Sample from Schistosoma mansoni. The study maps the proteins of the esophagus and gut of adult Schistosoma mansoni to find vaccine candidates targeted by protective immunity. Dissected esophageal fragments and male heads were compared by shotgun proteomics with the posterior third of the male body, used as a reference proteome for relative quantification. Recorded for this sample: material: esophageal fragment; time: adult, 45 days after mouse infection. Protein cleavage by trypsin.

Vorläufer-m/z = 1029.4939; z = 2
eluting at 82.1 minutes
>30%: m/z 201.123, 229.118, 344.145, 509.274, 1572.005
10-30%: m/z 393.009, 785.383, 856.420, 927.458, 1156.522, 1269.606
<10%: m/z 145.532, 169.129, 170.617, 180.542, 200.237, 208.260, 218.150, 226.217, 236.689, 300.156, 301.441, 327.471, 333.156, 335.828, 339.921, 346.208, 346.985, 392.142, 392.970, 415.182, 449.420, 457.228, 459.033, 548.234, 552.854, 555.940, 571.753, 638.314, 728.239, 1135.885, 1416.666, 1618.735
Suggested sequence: DIDLANFINDAAFEYQAK
Probability: 99%
Elemental formula: C93H136N22O31; Precursor mass error: -0.5 ppm; Source protein: 4a-hydroxytetrahydrobiopterin dehydratase (G4VKX2); Residues: 118-135; Species: Schistosoma mansoni
Peaks accounted for:
- a(2), 201.123
- y(2), 218.150
- b(2), 229.118
- int(DLA), 300.156
- int(ANF), 333.156
- b(3), 344.145
- y(3), 346.208
- b(4), 457.228
- y(4), 509.274
- y(5), 638.314
- y(6), 785.383
- y(7), 856.420
- y(8), 927.458
- y(10), 1156.522
- y(11), 1269.606